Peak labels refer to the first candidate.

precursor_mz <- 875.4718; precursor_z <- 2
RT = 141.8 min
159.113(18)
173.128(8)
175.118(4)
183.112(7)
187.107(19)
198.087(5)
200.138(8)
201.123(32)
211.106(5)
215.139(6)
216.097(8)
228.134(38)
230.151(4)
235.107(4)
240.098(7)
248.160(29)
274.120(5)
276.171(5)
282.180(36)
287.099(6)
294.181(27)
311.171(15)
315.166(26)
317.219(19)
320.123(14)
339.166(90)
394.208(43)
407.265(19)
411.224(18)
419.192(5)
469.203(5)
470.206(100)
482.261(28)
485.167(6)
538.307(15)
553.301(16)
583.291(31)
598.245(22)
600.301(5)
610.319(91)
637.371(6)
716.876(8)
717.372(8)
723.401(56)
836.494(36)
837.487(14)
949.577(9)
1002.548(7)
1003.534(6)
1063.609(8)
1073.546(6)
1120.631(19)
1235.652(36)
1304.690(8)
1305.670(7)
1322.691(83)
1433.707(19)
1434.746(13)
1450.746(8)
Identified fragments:
y2 248.160
y3 411.224
y4 482.261
y5 553.301
y6 610.319
y7 723.401
y8 836.494
y9 949.577
y10 1063.609
y11 1120.631
y12 1235.652
y13 1322.691
y14 1450.746
b2 201.123
y2-H2O 230.151
y13-H2O 1304.690
y13-NH3 1305.670
y14-NH3 1433.707
y14-H2O(2+) 716.876
y14-NH3(2+) 717.372
b2-H2O 183.112
b3-H2O 282.180
a2 173.128
int(SV-CO) 159.113
int(SV) 187.107
int(QS-H2O) 198.087
int(VQ-CO) 200.138
int(QS) 216.097
int(VQ) 228.134
int(AY) 235.107
int(N(+0.98)GN) 287.099
int(SVQ) 315.166
Sequence: ISVQSN(+0.98)GNLLIGAAYTK, 0.99
Error: -1.0 ppm | Backbone bonds with an ion: 14 of 16 | Neutral mass: 1748.929 Da

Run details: The sample: organism: Trichodesmium; material: colonies of mixed morphology; setting: open ocean surface, subtropical Atlantic; extract: SDS protein extract, tryptic digest. The digest was prepared with trypsin. Instrument used: Q Exactive HF.